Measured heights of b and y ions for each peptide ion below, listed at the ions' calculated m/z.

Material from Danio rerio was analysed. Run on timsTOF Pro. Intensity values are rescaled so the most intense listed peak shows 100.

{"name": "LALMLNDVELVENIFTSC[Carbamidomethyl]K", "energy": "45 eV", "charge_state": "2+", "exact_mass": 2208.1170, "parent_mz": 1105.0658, "productMz": [298.213, 307.143, 394.175, 429.253, 495.223, 542.337, 642.292, 656.380, 755.376, 771.407, 869.419, 870.475, 998.461, 999.518, 1097.530, 1112.602, 1210.614, 1211.670, 1339.656, 1438.725, 1567.840], "abundance": [62, 56, 100, 46, 70, 30, 42, 52, 26, 25, 38, 51, 24, 60, 51, 44, 13, 12, 31, 38, 20], "label": ["b3", "y2", "y3", "b4", "y4", "b5", "y5", "b6", "y6", "b7", "y7", "b8", "y8", "b9", "y9", "b10", "y10", "b11", "y11", "y12", "b14"]}

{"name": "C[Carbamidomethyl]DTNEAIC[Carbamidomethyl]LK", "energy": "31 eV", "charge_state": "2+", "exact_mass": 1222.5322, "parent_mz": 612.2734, "productMz": [260.197, 276.065, 377.113, 420.228, 491.155, 533.312, 604.349, 620.198, 691.235, 733.391, 804.319, 847.434, 948.482, 1063.509], "abundance": [7, 21, 26, 100, 26, 48, 25, 13, 55, 19, 24, 11, 37, 18], "label": ["y2", "b2", "b3", "y3", "b4", "y4", "y5", "b5", "b6", "y6", "b7", "y7", "y8", "y9"]}

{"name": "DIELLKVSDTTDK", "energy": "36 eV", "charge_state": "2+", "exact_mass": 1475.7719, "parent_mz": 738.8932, "productMz": [229.118, 358.161, 464.235, 471.245, 584.329, 666.294, 765.362, 811.492, 893.457, 1006.542, 1013.551], "abundance": [27, 56, 60, 24, 38, 92, 100, 21, 81, 42, 22], "label": ["b2", "b3", "y4", "b4", "b5", "y6", "y7", "b7", "y8", "y9", "b9"]}

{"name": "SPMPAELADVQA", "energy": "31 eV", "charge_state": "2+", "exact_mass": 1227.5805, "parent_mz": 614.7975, "productMz": [218.114, 316.133, 317.182, 432.209, 484.222, 613.265, 726.349, 797.386, 912.413, 913.463, 1011.482, 1139.540], "abundance": [100, 77, 96, 74, 47, 74, 74, 21, 79, 17, 70, 45], "label": ["y2", "b3", "y3", "y4", "b5", "b6", "b7", "b8", "b9", "y9", "b10", "b11"]}

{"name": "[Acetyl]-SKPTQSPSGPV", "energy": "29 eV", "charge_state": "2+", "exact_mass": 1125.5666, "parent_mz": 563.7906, "productMz": [258.145, 355.198, 359.193, 456.245, 671.336, 772.384, 855.421, 912.442], "abundance": [51, 46, 57, 56, 100, 25, 10, 40], "label": ["b2", "b3", "y4", "y5", "y7", "y8", "b8", "b9"]}

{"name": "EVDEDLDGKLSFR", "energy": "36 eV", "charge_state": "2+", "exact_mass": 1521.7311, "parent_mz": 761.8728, "productMz": [322.187, 344.145, 409.219, 473.188, 522.303, 588.215, 650.398, 707.420, 816.326, 822.447, 935.531, 1001.442, 1050.558, 1179.600], "abundance": [29, 72, 100, 47, 33, 32, 39, 65, 43, 12, 12, 15, 59, 12], "label": ["y2", "b3", "y3", "b4", "y4", "b5", "y5", "y6", "b7", "y7", "y8", "b9", "y9", "y10"]}

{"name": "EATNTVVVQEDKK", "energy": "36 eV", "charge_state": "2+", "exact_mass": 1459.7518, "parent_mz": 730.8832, "productMz": [275.208, 302.135, 390.235, 416.178, 517.225, 519.277, 616.294, 647.336, 715.362, 746.404, 814.430, 845.473, 944.541, 1045.589, 1159.632], "abundance": [100, 51, 25, 56, 56, 42, 46, 62, 55, 77, 25, 60, 36, 39, 26], "label": ["y2", "b3", "y3", "b4", "b5", "y4", "b6", "y5", "b7", "y6", "b8", "y7", "y8", "y9", "y10"]}

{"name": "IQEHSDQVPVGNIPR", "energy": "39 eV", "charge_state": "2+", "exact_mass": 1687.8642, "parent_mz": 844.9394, "productMz": [242.150, 272.172, 371.193, 385.256, 499.299, 508.251, 556.320, 595.283, 655.389, 710.310, 752.441, 838.369, 851.510, 937.437, 979.568, 1094.595, 1133.559, 1181.627], "abundance": [14, 100, 47, 37, 25, 88, 33, 38, 12, 71, 82, 24, 31, 26, 24, 24, 57, 24], "label": ["b2", "y2", "b3", "y3", "y4", "b4", "y5", "b5", "y6", "b6", "y7", "b7", "y8", "b8", "y9", "y10", "b10", "y11"]}

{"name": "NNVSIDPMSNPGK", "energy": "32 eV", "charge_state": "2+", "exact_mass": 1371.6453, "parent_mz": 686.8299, "productMz": [229.093, 301.187, 328.162, 415.194, 415.230, 502.262, 528.278, 633.302, 643.305, 730.355, 740.357, 845.382, 958.430, 958.466, 1045.498, 1072.473, 1144.567], "abundance": [50, 29, 84, 5, 31, 20, 14, 19, 24, 100, 36, 87, 6, 35, 30, 11, 29], "label": ["b2", "y3", "b3", "b4", "y4", "y5", "b5", "y6", "b6", "y7", "b7", "y8", "b9", "y9", "y10", "b10", "y11"]}

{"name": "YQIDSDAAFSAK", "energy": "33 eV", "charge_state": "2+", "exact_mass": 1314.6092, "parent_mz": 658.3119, "productMz": [292.129, 305.182, 405.213, 452.250, 520.240, 523.287, 594.325, 607.272, 709.352, 722.299, 793.336, 796.384, 911.411, 1011.442, 1024.495, 1152.553], "abundance": [100, 48, 38, 23, 19, 28, 35, 22, 25, 16, 15, 33, 7, 5, 19, 18], "label": ["b2", "y3", "b3", "y4", "b4", "y5", "y6", "b5", "y7", "b6", "b7", "y8", "y9", "b9", "y10", "y11"]}

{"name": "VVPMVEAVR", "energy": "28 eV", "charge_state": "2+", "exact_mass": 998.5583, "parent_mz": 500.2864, "productMz": [296.197, 345.224, 427.237, 474.267, 573.336, 704.376, 801.429, 900.497], "abundance": [30, 32, 30, 55, 97, 100, 58, 47], "label": ["b3", "y3", "b4", "y4", "y5", "y6", "y7", "y8"]}

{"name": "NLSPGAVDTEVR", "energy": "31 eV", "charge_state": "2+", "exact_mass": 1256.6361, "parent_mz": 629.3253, "productMz": [228.134, 315.166, 403.230, 412.219, 504.278, 619.305, 718.373, 789.410, 846.432, 943.484, 1030.516], "abundance": [23, 6, 12, 6, 49, 27, 12, 12, 25, 100, 52], "label": ["b2", "b3", "y3", "b4", "y4", "y5", "y6", "y7", "y8", "y9", "y10"]}

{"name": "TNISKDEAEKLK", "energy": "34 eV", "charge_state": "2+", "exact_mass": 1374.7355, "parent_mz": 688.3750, "productMz": [216.098, 260.197, 329.182, 388.292, 416.214, 517.334, 588.372, 659.336, 717.414, 788.378, 832.441, 859.416, 960.536, 988.458, 1047.568, 1160.652], "abundance": [84, 78, 78, 39, 34, 38, 31, 28, 53, 100, 58, 38, 52, 39, 62, 56], "label": ["b2", "y2", "b3", "y3", "b4", "y4", "y5", "b6", "y6", "b7", "y7", "b8", "y8", "b9", "y9", "y10"]}